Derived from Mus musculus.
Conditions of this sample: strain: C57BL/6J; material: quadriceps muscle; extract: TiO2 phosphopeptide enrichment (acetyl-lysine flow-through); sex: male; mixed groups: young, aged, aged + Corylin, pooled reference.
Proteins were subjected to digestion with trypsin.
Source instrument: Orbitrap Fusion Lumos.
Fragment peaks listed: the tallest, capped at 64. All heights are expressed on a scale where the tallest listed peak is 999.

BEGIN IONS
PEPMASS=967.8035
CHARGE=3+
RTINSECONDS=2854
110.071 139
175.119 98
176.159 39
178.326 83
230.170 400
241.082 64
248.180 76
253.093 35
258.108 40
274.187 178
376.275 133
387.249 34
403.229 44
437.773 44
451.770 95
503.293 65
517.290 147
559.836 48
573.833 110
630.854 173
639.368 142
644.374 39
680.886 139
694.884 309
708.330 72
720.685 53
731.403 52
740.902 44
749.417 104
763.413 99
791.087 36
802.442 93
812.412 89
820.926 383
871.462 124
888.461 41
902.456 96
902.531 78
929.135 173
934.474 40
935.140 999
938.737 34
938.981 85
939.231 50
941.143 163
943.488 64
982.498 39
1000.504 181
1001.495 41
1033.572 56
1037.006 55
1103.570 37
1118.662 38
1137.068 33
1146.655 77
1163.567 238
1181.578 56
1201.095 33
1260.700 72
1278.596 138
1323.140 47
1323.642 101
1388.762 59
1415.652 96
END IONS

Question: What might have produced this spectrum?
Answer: {"[+229.1629]-GK[+229.1629]EEMLNQHDYES[+79.9663]ASLQEVR": "99%"}

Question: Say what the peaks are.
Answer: {"y1+": 175.119, "y2+": 274.187, "y3+": 403.229, "y5+": 644.374, "y6+": 731.403, "y7+": 802.442, "b3++": 387.249, "b4+": 902.531, "b4++": 451.770, "b5+": 1033.572, "b5++": 517.290, "b6+": 1146.655, "b6++": 573.833, "b7+": 1260.700, "b7++": 630.854, "b8+": 1388.762, "b8++": 694.884, "b9++": 763.413, "b10++": 820.926, "b11++": 902.456, "y8-H3PO4+": 871.462, "y9-H3PO4+": 1000.504, "y10-H3PO4+": 1163.567, "y11-H3PO4+": 1278.596, "y12-H3PO4+": 1415.652, "y12-H3PO4++": 708.330, "b10-NH3++": 812.412, "b13-H3PO4++": 1001.495, "b14-H3PO4++": 1037.006, "b16-H3PO4++": 1137.068, "b17-H3PO4++": 1201.095, "a6+": 1118.662, "p-H3PO4+++": 935.140, "internal-HD": 253.093, "internal-QE": 258.108, "imm H": 110.071, "cleaved tag": 230.170}